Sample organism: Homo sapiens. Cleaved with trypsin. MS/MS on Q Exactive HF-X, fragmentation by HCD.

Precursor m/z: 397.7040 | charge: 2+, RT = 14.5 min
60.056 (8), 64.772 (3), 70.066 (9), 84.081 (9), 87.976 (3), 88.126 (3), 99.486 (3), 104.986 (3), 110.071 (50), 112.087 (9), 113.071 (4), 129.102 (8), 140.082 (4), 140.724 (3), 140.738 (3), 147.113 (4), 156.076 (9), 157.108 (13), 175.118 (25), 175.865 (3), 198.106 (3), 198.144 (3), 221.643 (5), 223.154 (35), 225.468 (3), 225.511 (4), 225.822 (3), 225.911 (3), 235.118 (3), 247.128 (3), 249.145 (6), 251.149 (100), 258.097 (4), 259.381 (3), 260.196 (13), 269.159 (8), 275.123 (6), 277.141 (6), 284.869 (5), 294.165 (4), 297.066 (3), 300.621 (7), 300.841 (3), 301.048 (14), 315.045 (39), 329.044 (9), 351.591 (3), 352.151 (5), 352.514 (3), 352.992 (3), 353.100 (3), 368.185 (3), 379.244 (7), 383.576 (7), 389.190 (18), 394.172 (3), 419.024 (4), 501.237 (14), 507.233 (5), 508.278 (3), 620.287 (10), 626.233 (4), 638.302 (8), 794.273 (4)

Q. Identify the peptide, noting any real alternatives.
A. RHPGGDR, probability 85% or another sequence or form, probability 15%

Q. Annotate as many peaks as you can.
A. Imm-H = 110.07 | y(1) = 175.12 | precursor-NH3++ = 389.19 | y(5) = 501.24 | y(1)-H2O = 157.11 | b(6) = 620.29 | Imm-P = 70.07 | Imm-R-NH3 = 112.09 | y(6) = 638.30 | b(2)-NH3 = 277.14 | b(2) = 294.17